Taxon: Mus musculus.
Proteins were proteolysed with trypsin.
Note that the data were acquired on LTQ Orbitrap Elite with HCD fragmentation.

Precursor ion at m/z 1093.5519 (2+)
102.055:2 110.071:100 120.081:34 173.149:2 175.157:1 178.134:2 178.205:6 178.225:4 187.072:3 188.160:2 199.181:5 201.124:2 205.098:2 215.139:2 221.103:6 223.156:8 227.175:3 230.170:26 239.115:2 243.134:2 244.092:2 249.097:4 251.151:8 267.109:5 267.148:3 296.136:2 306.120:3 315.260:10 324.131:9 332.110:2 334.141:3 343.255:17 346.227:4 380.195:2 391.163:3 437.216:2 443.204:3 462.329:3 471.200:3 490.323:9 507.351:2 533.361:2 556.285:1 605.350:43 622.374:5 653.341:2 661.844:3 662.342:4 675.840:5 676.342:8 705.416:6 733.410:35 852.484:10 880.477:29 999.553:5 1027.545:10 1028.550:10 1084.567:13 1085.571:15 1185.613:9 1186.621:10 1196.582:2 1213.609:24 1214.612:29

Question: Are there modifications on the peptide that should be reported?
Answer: Yes. On the peptide: a TMT 6/10/11-plex tag on the N-terminus.

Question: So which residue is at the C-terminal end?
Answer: Phenylalanine, written F.

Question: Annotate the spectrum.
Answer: Imm-E (102.055); Imm-H (110.071); Imm-F (120.081); int(GE) (187.072); int(LL-CO) (199.181); int(FG) (205.098); int(LE-CO) (215.139); int(HL-CO) (223.156); int(LL) (227.175); cleaved tag (230.170); int(EH-CO) (239.115); int(LE) (243.134); int(DQ) (244.092); int(EH-H2O) (249.097); int(HL) (251.151); int(EH) (267.109); int(GEH-H2O) (306.120); a1 (315.260); int(GEH) (324.131); int(ESD) (332.110); int(FGE) (334.141); b1 (343.255); int(EHL) (380.195); int(FDQ) (391.163); int(GEHL) (437.216); a2 (462.329); int(FGEH) (471.200); b2 (490.323); b3 (605.350); b9 2+ (675.840); b9 2+ isotope (676.342); a4 (705.416); b4 (733.410); a5 (852.484); b5 (880.477); a6 (999.553); b6 (1027.545); b6 isotope (1028.550); b7 (1084.567); b7 isotope (1085.571); a8 (1185.613); a8 isotope (1186.621); b8-NH3 (1196.582); b8 (1213.609); b8 isotope (1214.612)

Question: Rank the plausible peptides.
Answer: (tmt)-LFDQFFGEHLLESDLF
Probability: 99%

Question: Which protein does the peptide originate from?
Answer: Alpha-crystallin B chain (Cryab, P23927), residues 23 to 38.

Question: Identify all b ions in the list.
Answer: b1, b2, b3, b4, b5, b6, b7, b8 and b9.

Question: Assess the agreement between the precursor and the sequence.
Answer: The mass error is -1.9 ppm, as the calculated m/z is 1093.5540.